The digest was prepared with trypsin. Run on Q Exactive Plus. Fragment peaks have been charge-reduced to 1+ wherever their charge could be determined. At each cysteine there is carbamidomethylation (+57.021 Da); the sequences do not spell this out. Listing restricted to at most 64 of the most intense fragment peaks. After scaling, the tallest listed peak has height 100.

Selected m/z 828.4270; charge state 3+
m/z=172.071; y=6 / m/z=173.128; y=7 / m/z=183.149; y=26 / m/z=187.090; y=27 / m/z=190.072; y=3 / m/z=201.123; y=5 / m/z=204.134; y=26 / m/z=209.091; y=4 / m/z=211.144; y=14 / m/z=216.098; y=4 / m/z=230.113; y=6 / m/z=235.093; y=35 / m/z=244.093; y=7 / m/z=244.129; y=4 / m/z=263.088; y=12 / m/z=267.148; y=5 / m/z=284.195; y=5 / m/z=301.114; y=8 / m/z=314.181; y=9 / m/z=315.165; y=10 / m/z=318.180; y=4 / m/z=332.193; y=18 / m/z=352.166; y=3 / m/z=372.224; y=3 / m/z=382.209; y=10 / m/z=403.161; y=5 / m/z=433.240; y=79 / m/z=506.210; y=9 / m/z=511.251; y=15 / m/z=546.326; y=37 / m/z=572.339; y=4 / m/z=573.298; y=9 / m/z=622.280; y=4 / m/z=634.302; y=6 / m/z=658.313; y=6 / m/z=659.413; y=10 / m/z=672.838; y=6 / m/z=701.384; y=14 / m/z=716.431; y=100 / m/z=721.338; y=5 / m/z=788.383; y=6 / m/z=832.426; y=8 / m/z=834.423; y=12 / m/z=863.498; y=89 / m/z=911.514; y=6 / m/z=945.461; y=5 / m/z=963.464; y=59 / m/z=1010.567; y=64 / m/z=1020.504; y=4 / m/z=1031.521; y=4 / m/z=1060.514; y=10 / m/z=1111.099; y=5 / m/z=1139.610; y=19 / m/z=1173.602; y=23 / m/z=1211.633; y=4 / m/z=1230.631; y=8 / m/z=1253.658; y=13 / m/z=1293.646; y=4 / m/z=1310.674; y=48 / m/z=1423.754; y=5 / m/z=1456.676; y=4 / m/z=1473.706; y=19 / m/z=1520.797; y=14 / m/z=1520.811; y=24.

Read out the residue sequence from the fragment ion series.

Precursor m/z 828.4270 at 3+ works out to 2482.259 Da neutral mass.

y series, read from the C-terminus, starting from water plus a proton (19.018):
y2 204.134: +185.116 = a mass that would fit G + K
y3 332.193: +128.059 = Q
y4 433.240: +101.047 = T
y5 546.326: +113.086 = L/I
y6 659.413: +113.087 = L/I
y7 716.431: +57.018 = G
y8 863.498: +147.067 = F
y9 1010.567: +147.069 = F
y10 1139.610: +129.043 = E
y11 1253.658: +114.048 = N
y12 1310.674: +57.016 = G
y13 1423.754: +113.080 = L/I
y14 1520.811: +97.057 = P
Final y -> MH+: 962.46 = a gap, left open

With a proton (1.007) as the starting point, the b ladder from the N-terminus reads:
b2 263.088: +262.081 = a mass that would fit D + F, or D + M(+15.99), or M + M
b4 506.210: +243.122 = a mass that would fit D + K, or R + S
b5 634.302: +128.092 = K
b6 721.338: +87.036 = S
b7 834.423: +113.085 = L/I
b8 963.464: +129.041 = E
b9 1060.514: +97.050 = P
b10 1173.602: +113.088 = L/I
b11 1230.631: +57.029 = G
b13 1473.706: +243.075 = a mass that would fit D + Q, or E + N

Together the steps give (262.081 Da)(243.122 Da)KSLEPLGNEFFGLLTQ(185.116 Da), with each open stretch written as its mass. I and L are not distinguished.

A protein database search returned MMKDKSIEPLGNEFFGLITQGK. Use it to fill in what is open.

The gap of 262.081 is MM, calculated 262.081.
The gap of 243.122 is KD, calculated 243.122.
The gap of 185.116 is GK, calculated 185.116.
Whole peptide: calculated 2482.260 Da, measured 2482.259.

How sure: very strong, 99%
Peak labels: 204.134: y2; 332.193: y3; 433.240: y4; 546.326: y5; 659.413: y6; 716.431: y7; 863.498: y8; 1010.567: y9; 1139.610: y10; 1253.658: y11; 1310.674: y12; 1423.754: y13; 1520.811: y14; 1111.099: y20 2+; 263.088: b2; 506.210: b4; 634.302: b5; 721.338: b6; 834.423: b7; 963.464: b8; 1060.514: b9; 1173.602: b10; 1230.631: b11; 672.838: b12 2+; 1473.706: b13; 314.181: y3-H2O; 315.165: y3-NH3; 1293.646: y12-NH3; 187.090: b3-H2O 2+; 352.166: b6-H2O 2+; 945.461: b8-H2O; 1456.676: b13-NH3; 235.093: a2; 172.071: int. GN; 173.128: int. SI-CO; 183.149: int. PL-CO; 201.123: int. SI; 211.144: int. PL; 216.098: int. NE-CO; 230.113: int. TQ; 244.093: int. NE; 244.129: int. KD; 284.195: int. GLI; 301.114: int. GNE; 318.180: int. FGL; 372.224: int. KDK; 382.209: int. PLGN; 511.251: int. PLGNE